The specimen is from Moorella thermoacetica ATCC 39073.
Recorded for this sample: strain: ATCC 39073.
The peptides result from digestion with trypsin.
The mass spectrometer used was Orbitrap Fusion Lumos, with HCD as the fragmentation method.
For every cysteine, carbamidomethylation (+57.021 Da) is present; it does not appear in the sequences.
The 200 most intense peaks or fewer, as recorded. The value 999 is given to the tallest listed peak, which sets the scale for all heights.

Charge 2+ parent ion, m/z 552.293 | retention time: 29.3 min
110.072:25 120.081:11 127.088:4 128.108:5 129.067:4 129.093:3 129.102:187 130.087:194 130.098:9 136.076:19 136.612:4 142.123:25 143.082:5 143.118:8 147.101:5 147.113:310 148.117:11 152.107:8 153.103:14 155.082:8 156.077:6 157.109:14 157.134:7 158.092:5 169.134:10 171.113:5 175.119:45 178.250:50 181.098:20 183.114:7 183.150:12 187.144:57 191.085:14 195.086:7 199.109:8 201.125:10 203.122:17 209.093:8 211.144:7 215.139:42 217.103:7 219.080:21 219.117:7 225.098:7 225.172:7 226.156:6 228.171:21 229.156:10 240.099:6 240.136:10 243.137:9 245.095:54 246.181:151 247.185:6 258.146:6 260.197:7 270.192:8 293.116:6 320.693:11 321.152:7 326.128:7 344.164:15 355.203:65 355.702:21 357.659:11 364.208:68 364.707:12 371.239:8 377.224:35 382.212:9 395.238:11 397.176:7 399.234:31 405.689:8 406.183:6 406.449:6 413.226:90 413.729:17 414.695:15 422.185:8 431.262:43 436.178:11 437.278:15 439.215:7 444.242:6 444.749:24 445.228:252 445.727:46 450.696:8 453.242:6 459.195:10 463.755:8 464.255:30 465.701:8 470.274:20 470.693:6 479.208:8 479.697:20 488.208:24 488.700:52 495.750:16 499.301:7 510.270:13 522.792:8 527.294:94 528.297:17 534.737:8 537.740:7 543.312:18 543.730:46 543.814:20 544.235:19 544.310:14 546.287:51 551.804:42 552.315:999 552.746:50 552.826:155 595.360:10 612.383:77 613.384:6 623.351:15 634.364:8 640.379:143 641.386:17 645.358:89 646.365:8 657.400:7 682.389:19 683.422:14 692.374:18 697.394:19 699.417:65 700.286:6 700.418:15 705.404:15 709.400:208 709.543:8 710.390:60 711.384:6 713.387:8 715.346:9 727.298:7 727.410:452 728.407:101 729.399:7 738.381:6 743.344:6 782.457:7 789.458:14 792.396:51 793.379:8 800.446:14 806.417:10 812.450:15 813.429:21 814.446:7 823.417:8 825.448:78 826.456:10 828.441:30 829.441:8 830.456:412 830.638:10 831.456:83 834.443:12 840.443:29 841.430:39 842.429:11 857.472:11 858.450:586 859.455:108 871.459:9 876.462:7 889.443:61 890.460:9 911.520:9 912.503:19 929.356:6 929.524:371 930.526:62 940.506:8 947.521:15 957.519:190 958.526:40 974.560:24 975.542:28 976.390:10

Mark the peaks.
| m/z | ion |
|---|---|
| 129.102 | y1-H2O |
| 130.087 | y1-NH3 |
| 147.113 | y1 |
| 148.117 | y1 M+1 |
| 187.144 | a2 |
| 215.139 | b2 |
| 260.197 | y2 |
| 344.164 | internal-PM(ox)V |
| 413.226 | y9-CH4SO 2+ |
| 413.729 | y9-CH4SO 2+ M+1 |
| 431.262 | y5 |
| 445.228 | y9 2+ |
| 445.727 | y9 2+ M+1 |
| 495.750 | y10 2+ |
| 546.287 | y6 |
| 645.358 | y7 |
| 646.365 | y7 M+1 |
| 792.396 | y8 |
| 825.448 | y9-CH4SO |
| 826.456 | y9-CH4SO M+1 |
| 889.443 | y9 |

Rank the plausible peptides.
ITPM(ox)VDGGGLK
Estimated probability: 0.99
Probably co-isolated: RLEAGISMVK (2+), giving y2 246.181, b2 270.192, y3 377.224, b3 399.234, y4 464.255, b4 470.274, b5 527.294, y6 634.364, b6 640.379, b7 727.410, y8 834.443, b8 858.450, y9 947.521, b9 957.519